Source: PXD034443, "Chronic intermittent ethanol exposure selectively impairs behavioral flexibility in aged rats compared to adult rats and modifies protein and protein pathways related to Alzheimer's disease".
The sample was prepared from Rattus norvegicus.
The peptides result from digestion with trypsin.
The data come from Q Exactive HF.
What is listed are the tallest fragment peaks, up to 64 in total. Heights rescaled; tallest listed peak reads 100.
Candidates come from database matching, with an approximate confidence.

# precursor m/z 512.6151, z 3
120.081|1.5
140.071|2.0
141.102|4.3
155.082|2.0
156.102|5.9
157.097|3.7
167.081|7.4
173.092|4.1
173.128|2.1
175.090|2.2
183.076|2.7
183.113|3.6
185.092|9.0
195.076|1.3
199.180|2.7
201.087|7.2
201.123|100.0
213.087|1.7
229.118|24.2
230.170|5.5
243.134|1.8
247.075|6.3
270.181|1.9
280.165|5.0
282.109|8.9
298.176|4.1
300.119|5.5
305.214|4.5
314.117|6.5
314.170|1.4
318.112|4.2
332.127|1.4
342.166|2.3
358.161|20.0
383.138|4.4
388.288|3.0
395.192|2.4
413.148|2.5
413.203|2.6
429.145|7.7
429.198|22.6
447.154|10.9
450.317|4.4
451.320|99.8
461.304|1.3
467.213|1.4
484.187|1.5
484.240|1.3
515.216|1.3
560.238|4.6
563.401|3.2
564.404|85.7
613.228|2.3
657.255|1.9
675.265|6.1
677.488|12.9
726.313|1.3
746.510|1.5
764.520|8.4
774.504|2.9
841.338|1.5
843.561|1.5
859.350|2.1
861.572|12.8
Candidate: DIEAMDPSILK(tmtpro)
Assignment confidence: 99%
PTMs: a TMTpro tag on K11
Elemental formula: C61[13C]7H115N13[15N]2O22S
Monoisotopic mass: 1534.8237 Da
Precursor mass error: -0.2 ppm
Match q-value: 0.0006
Neutral mass: 1534.823 Da
Order not shown by the fragments: D1-I2
Annotated peaks:
120.081|1.5 = n/a
140.071|2.0 = n/a
141.102|4.3 = n/a
155.082|2.0 = n/a
156.102|5.9 = n/a
157.097|3.7 = int PS-CO
167.081|7.4 = int PS-H2O
173.092|4.1 = int EA-CO
173.128|2.1 = n/a
175.090|2.2 = n/a
183.076|2.7 = int EA-H2O
183.113|3.6 = n/a
185.092|9.0 = int PS
195.076|1.3 = n/a
199.180|2.7 = n/a
201.087|7.2 = int EA
201.123|100.0 = a(2)
213.087|1.7 = int DP
229.118|24.2 = b(2)
230.170|5.5 = n/a
243.134|1.8 = int IE
247.075|6.3 = int MD
270.181|1.9 = n/a
280.165|5.0 = int PSI-H2O
282.109|8.9 = int DPS-H2O
298.176|4.1 = int PSI
300.119|5.5 = int DPS
305.214|4.5 = cleaved tag
314.117|6.5 = int EAM-H2O
314.170|1.4 = int IEA
318.112|4.2 = int AMD
332.127|1.4 = int EAM
342.166|2.3 = n/a
358.161|20.0 = b(3)
383.138|4.4 = n/a
388.288|3.0 = n/a
395.192|2.4 = n/a
413.148|2.5 = n/a
413.203|2.6 = int DPSI
429.145|7.7 = n/a
429.198|22.6 = b(4)
447.154|10.9 = int EAMD
450.317|4.4 = n/a
451.320|99.8 = y(1)
461.304|1.3 = n/a
467.213|1.4 = n/a
484.187|1.5 = n/a
484.240|1.3 = n/a
515.216|1.3 = n/a
560.238|4.6 = b(5)
563.401|3.2 = n/a
564.404|85.7 = y(2)
613.228|2.3 = n/a
657.255|1.9 = b(6)-H2O
675.265|6.1 = b(6)
677.488|12.9 = y(3)
726.313|1.3 = n/a
746.510|1.5 = y(4)-H2O
764.520|8.4 = y(4)
774.504|2.9 = n/a
841.338|1.5 = b(8)-H2O
843.561|1.5 = y(5)-H2O
859.350|2.1 = b(8)
861.572|12.8 = y(5)